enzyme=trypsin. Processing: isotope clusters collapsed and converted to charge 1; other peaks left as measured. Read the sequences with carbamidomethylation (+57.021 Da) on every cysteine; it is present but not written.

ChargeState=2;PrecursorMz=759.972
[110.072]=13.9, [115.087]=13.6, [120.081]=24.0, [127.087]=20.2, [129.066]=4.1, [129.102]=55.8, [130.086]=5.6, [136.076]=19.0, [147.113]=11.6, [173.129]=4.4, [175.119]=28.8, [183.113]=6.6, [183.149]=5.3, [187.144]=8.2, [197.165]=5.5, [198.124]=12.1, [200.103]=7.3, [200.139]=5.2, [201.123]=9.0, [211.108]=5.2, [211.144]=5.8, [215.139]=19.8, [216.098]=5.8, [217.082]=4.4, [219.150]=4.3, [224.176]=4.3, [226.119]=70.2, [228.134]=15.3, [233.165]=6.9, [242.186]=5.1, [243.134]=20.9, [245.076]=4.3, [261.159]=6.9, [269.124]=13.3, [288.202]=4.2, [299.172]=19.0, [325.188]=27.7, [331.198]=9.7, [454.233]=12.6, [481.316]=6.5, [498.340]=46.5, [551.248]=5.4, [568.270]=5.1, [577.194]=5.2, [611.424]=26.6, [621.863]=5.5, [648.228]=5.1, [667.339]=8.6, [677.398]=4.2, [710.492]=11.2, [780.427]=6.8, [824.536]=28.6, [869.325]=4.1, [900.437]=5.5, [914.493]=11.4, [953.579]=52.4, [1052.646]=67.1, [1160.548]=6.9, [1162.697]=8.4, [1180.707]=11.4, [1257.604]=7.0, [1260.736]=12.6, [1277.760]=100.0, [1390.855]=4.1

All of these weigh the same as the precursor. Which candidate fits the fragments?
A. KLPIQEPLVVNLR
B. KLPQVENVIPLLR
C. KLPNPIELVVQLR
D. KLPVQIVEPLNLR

KLPQVENVIPLLR, candidate B. b and y ions matched: 6 for A, 12 for B, 6 for C and 7 for D.

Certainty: firm
Fragment ions: 1277.760 y11 | 226.119 int. PQ | 1052.646 y9 | 953.579 y8 | 498.340 y4 | 175.119 y1 | 824.536 y7 | 325.188 int. PQV | 611.424 y5 | 228.134 int. QV | 454.233 int. PQVE | 1260.736 y11-NH3 | 198.124 int. PQ-CO | 1180.707 y10 | 710.492 y6 | 667.339 int. PQVENV | 1162.697 y10-H2O | 481.316 y4-NH3 | 211.144 int. LP | 183.149 int. LP-CO | 200.139 int. QV-CO | 242.186 b2 | 568.270 int. PQVEN | 224.176 b2-H2O | 288.202 y2 | 677.398 b6-H2O | 1390.855 y12